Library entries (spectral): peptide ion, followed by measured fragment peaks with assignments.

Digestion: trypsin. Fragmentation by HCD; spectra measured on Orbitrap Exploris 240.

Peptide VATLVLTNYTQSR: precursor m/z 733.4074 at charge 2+
101.071 0.12 = Q immonium
102.055 0.24
108.978 0.07
110.072 0.29
120.081 0.11
129.102 0.20
136.076 0.19 = Y immonium
143.118 0.22 = a2
145.061 0.17
147.113 0.08
171.113 0.19 = b2
175.119 0.15 = y1
180.999 0.11
183.150 0.05
187.072 0.07
187.144 0.11 = int. TL-CO
191.049 0.15
198.026 0.37
213.160 0.06 = int. LV
215.140 0.17 = int. TL
216.098 0.06 = int. TN
244.093 0.08
254.150 0.21 = b3-H2O
262.152 0.07 = y2
268.166 0.08
269.063 0.12
272.161 0.25 = b3
274.103 0.08
314.208 0.08 = int. TLV
339.239 0.17
357.251 0.09 = a4
367.234 0.22 = b4-H2O
385.245 0.23 = b4
422.686 0.06
423.186 0.07
438.308 0.05
456.319 0.05 = a5
466.304 0.05 = b5-H2O
484.314 0.08 = b5
488.288 0.28
491.257 0.13 = y4
567.350 0.09
654.322 0.10 = y5
707.302 0.08
724.833 0.06
768.366 0.20 = y6
801.910 0.08
829.954 0.05
840.450 0.19
869.412 0.69 = y7
892.964 0.05
901.969 0.06
907.471 0.05
964.484 0.06 = y8-H2O
965.481 0.07 = y8-H2O isotope
966.000 0.06
966.496 0.09
982.496 1.00 = y8
1076.492 0.05
1081.565 0.49 = y9
1110.508 0.06
1194.656 0.09 = y10
1295.704 0.05 = y11
1296.704 0.05 = y11 isotope
Estimated confidence: confident

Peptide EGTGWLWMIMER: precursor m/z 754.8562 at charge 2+
101.071 0.08
102.055 0.15 = a1
104.053 0.08 = M immonium
110.072 0.22
120.081 0.52
129.103 0.11
136.076 0.20
143.118 0.06
147.113 0.07
157.134 0.09
159.077 0.06 = a2
159.092 0.37 = W immonium
169.061 0.08 = b2-H2O
171.113 0.06
171.150 0.09
173.128 0.06
175.119 0.27 = y1
183.149 0.06
185.092 0.10
185.129 0.25
187.072 0.14 = b2
187.087 0.05
199.144 0.08
201.124 0.09
211.144 0.05
213.087 0.06
215.139 0.05
226.119 0.11
229.118 0.05
239.113 0.05
239.175 0.06
243.134 0.07
244.108 0.14 = int. GW
270.108 0.07 = b3-H2O
272.175 0.06
284.197 0.12
304.162 0.07 = y2
309.156 0.09
327.129 0.11 = b4-H2O
327.167 0.12
345.155 0.06 = int. TGW
435.202 0.15 = y3
485.215 0.20
495.198 0.06
503.228 0.08 = a5
513.209 0.24 = b5-H2O
531.219 0.06 = b5
548.287 0.18 = y4
609.347 0.15
616.304 0.05
626.294 0.09 = b6-H2O
679.328 0.47 = y5
812.370 0.05 = b7-H2O
859.393 0.05
865.407 1.00 = y6
876.453 0.05
877.454 0.05
942.423 0.05
978.492 0.77 = y7
1025.077 0.07
1071.473 0.05
1164.568 0.19 = y8
1184.554 0.05
1221.593 0.15 = y9
Estimated confidence: confident

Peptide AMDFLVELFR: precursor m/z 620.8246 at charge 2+
102.055 0.03 = E immonium
104.053 0.08 = M immonium
115.398 0.04
115.509 0.02
120.081 0.21 = F immonium
127.087 0.74
136.076 0.04
143.118 0.06
155.082 0.02
158.093 0.04 = y1-NH3
169.134 0.04
171.113 0.02
175.090 0.77 = a2
175.119 0.21 = y1
183.149 0.03
185.129 0.02
185.165 0.02 = int. LV-CO
186.059 0.02
197.129 0.02
201.124 0.03
203.085 0.35 = b2
213.160 0.02 = int. LV
227.103 0.04
233.165 0.06 = int. FL-CO
235.108 0.16 = int. DF-CO
243.152 0.03
246.128 0.03
247.075 0.15 = int. MD
261.160 0.08 = int. FL
263.103 0.12 = int. DF
284.161 0.03
305.161 0.05 = y2-NH3
318.112 0.53 = b3
322.188 0.10 = y2
326.172 0.04
342.203 0.04 = int. LVE
369.250 0.20
376.186 0.11 = int. DFL
386.176 0.03
394.144 0.06 = int. MDF
397.245 0.02
418.246 0.03 = y3-NH3
423.266 0.03
435.272 0.19 = y3
437.186 0.12 = a4
447.224 0.05
465.181 0.07 = b4
479.232 0.02
521.327 0.02
532.260 0.03
546.302 0.04 = y4-H2O
547.293 0.02 = y4-NH3
550.272 0.03 = a5
564.315 0.48 = y4
578.262 0.03 = b5
635.389 0.03
663.383 1.00 = y5
748.474 0.02
776.468 0.70 = y6
845.526 0.35
923.536 0.48 = y7
1020.552 0.02 = y8-H2O
1021.545 0.03 = y8-NH3
1038.563 0.99 = y8
Estimated confidence: confident